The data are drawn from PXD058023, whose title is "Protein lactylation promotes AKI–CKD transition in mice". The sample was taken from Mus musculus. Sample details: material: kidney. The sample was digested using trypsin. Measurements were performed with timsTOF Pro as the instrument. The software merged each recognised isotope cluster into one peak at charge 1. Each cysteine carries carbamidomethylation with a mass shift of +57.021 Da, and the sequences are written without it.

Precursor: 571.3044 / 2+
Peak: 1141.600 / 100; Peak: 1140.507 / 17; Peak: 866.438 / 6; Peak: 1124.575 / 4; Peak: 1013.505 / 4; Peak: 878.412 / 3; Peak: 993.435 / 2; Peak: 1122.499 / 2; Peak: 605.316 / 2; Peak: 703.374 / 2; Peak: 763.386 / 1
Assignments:
mz,ion
703.37,y5
866.44,y6 +Y
1013.51,y7 +F
1141.60,parent
Peptide candidates:
#1 KFYAK[+86.0368]ENR (very weak)